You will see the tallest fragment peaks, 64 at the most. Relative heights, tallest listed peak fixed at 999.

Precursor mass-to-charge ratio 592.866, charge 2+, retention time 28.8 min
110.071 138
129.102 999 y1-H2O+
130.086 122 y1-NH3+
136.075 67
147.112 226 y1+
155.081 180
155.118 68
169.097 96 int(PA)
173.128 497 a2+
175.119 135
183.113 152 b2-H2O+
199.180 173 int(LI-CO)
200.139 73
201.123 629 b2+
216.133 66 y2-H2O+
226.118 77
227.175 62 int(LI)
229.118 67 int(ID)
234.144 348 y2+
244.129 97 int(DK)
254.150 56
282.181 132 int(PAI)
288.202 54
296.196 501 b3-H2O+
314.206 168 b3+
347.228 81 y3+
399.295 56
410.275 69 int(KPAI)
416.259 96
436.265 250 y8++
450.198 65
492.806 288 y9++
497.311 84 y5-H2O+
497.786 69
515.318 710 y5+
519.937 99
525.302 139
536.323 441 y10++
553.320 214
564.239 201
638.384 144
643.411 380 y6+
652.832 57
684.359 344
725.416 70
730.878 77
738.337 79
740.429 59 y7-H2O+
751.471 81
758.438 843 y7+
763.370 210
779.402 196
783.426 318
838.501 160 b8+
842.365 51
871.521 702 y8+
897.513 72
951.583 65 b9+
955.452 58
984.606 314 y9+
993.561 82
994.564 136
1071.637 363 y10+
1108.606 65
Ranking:
1. ISLIDKPAISK 0.99
Chemical formula: C54H97N13O16
Calculated mass: 1183.7176 Da
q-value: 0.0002
Residues whose order the peaks leave open: P7-A8

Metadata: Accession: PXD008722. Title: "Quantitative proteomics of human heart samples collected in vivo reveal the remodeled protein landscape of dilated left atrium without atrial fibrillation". Organism(s): Homo sapiens. Sample conditions: material: right atrium biopsy; clinical group: mitral valve regurgitation; fraction: 11. The protease here was trypsin. Tandem mass spectra were obtained on Q Exactive by means of HCD fragmentation.